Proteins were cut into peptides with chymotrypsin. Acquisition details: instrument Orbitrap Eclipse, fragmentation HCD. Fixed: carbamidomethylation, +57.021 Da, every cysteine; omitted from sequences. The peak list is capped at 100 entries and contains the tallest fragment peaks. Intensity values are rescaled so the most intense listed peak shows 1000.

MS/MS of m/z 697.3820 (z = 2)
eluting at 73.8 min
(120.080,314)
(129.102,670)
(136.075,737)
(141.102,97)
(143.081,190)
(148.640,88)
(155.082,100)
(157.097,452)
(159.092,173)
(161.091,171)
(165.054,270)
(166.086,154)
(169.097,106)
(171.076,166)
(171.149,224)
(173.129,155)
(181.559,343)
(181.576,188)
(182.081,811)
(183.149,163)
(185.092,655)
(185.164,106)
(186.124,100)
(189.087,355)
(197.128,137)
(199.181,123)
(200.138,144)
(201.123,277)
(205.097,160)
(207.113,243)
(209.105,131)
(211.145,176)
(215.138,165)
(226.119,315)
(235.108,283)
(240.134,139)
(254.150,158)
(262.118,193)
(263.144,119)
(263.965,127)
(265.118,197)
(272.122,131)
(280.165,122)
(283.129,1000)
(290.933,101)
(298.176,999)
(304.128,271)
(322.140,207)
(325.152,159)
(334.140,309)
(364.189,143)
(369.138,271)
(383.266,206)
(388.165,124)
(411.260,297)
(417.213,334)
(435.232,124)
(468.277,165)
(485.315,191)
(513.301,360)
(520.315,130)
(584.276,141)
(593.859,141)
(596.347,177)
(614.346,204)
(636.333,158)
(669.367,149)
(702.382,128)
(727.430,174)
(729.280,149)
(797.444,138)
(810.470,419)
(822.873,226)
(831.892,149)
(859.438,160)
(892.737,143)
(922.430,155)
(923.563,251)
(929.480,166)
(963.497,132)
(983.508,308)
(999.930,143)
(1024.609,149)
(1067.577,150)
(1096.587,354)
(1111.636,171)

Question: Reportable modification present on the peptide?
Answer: Modifications to report: none.

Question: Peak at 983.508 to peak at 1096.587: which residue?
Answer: The step is 113.079; leucine or isoleucine (L/I) has residue mass 113.084 and matches it.

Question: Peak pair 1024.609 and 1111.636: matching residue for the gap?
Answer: Observed difference: 87.027. Matching residue: serine (S). Residue mass: 87.032.

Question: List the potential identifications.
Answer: SPIIGKDVLTSTY
Probability correct: 0.99

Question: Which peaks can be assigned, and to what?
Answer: [(283.129, "y2"), (298.176, "b3"), (182.081, "y1"), (136.075, "immonium Y"), (185.092, "b2"), (157.097, "a2"), (810.470, "b8"), (1096.587, "y10"), (983.508, "y9"), (411.260, "b4"), (923.563, "b9"), (383.266, "a4"), (265.118, "y2-H2O"), (1111.636, "b11"), (468.277, "b5"), (1024.609, "b10"), (280.165, "b3-H2O")]